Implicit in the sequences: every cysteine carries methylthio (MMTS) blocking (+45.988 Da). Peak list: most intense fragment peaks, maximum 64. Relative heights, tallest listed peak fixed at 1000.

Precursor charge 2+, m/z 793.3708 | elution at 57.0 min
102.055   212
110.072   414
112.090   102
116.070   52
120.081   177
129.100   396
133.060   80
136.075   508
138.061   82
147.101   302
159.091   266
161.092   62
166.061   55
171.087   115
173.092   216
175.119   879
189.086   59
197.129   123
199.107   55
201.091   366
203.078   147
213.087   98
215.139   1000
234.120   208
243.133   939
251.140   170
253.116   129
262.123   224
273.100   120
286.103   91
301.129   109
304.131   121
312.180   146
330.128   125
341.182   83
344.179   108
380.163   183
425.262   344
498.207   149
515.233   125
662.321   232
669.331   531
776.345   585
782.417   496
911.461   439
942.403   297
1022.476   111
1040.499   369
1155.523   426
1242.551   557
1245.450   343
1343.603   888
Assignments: 102.055 = E immonium | 110.072 = H immonium | 161.092 = TS-CO internal | 175.119 = y1 | 189.086 = TS internal | 215.139 = a2 | 243.133 = b2 | 312.180 = y2 | 344.179 = b3 | 425.262 = y3 | 669.331 = y5 | 782.417 = y6 | 911.461 = y7 | 1022.476 = y8-H2O | 1040.499 = y8 | 1155.523 = y9 | 1242.551 = y10 | 1343.603 = y11
Hits:
  IETSDEEIEDLHR	confident
Modified residues: none
Elemental formula: C65H104N18O28
Calculated mass: 1584.7267 Da
Matched intensity: 55%
Backbone bonds with an ion: 10 of 12
Source protein: Epoxide hydrolase 1 (EPHX1L, E1C7F4)
Organism: Gallus gallus

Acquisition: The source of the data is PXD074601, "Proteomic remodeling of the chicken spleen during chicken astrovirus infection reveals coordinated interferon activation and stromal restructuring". Sample organism: Gallus gallus. Sample details: strain: specific-pathogen-free White Leghorn; material: spleen; time: 4 days post-infection. Peptides were generated by digestion with trypsin. For these measurements the instrument was Q Exactive.